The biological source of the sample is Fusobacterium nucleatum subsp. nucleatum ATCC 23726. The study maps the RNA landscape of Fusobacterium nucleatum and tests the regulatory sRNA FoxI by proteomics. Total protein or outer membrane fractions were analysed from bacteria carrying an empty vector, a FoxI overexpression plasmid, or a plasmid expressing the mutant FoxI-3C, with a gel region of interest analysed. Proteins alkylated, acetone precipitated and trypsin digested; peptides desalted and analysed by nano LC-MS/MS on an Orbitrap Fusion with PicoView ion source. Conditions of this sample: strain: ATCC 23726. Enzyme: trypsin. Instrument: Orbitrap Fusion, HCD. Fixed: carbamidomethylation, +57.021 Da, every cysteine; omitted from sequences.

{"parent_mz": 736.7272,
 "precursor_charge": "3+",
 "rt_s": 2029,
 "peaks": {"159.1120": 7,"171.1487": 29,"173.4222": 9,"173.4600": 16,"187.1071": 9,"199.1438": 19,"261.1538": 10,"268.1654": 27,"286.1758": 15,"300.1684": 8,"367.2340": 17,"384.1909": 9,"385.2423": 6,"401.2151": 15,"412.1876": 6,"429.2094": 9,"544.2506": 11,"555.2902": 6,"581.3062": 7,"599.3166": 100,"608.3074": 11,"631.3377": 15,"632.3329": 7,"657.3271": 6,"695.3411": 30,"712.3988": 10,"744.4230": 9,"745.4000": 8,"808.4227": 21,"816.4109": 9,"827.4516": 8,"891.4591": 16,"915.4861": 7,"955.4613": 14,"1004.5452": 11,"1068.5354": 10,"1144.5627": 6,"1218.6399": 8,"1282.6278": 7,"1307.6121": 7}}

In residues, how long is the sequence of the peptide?
Its length is 21 residues.

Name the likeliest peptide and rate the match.
1. VVSVISGGNIDVLM[+15.9949]ISSM[+15.9949]INK	near certain

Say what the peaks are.
171.1487 a2
199.1438 b2
261.1538 y2
268.1654 b3-18
286.1758 b3
367.2340 b4-18
385.2423 b4
608.3074 y5
631.3377 y6-64
695.3411 y6
744.4230 y7-64
808.4227 y7
891.4591 y8-64
955.4613 y8
1004.5452 y9-64
1068.5354 y9
1218.6399 y11-64
1282.6278 y11

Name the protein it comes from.
threonine ammonia-lyase (ilvA, D5RDB3), residues 295 to 315.

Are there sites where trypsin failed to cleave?
It has none.

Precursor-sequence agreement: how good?
The calculated m/z equals 736.7253; accordingly, the error equals +2.5 ppm.

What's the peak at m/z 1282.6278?
The m/z 1282.6278 peak is y11, meaning the last 11 residues (DVLMISSMINK), charge 1+.